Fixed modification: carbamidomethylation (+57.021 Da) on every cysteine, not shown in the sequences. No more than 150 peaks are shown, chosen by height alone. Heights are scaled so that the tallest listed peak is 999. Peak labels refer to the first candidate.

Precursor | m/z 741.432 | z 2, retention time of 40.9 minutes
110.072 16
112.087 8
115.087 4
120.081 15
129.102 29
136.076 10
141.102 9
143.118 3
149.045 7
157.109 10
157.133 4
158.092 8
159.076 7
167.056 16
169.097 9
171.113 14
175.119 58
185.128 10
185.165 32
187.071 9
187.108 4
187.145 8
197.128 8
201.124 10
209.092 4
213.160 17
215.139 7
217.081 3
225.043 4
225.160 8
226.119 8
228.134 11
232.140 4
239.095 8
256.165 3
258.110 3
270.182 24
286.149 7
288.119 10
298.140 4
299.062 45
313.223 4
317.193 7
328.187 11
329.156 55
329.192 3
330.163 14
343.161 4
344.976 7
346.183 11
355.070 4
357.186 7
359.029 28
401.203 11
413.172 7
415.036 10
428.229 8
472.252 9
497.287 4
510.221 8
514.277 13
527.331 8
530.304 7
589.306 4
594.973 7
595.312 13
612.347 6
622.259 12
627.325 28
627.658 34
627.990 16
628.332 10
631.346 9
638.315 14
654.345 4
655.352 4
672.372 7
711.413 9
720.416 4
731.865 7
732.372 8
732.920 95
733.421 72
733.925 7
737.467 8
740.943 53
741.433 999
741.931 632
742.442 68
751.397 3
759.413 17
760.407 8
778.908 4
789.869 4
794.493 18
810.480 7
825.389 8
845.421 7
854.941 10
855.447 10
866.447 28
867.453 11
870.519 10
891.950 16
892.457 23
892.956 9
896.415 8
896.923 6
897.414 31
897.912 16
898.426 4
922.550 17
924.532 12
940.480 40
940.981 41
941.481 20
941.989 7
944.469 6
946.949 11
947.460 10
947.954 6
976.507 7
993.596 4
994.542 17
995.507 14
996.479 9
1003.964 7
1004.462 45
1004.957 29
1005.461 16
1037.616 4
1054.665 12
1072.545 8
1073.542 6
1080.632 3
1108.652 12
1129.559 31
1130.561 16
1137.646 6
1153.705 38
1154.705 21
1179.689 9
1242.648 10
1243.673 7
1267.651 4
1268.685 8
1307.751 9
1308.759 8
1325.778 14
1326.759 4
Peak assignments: 112.087 -> R-17 immonium, 157.109 -> y1-18, 158.092 -> y1-17, 175.119 -> y1, 256.165 -> int. LAA, 286.149 -> y2-17, 329.156 -> b3, 343.161 -> int. GDVA, 357.186 -> y3-17, 428.229 -> b4, 595.312 -> b6-17, 612.347 -> b6, 655.352 -> y6-17, 672.372 -> y6, 711.413 -> b7, 732.920 -> precursor-17(2+), 733.421 -> precursor-17(2+) isotope, 733.925 -> precursor-17(2+) 2nd isotope, 741.433 -> precursor(2+), 741.931 -> precursor(2+) isotope, 810.480 -> b8, 870.519 -> y8, 924.532 -> b9, 1037.616 -> b10, 1108.652 -> b11, 1153.705 -> y11, 1154.705 -> y11 isotope, 1179.689 -> b12, 1307.751 -> b13, 1308.759 -> b13 isotope, 1325.778 -> y13
Top candidate: RGDVAIVVNLAAQR
Estimated confidence: 99%
Close rivals: none
Formula: C63H112N22O19; Calculated monoisotopic mass: 1480.8474 Da; Explained intensity: 59%; Taxon: Frankia alni; Order taken from the database: G2-D3, A5-I6

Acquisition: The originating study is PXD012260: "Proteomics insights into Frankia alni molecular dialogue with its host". The origin of the sample is Frankia alni ACN14a. Conditions of this sample: strain: ACN14a. The digesting enzyme was trypsin. Run on Q Exactive.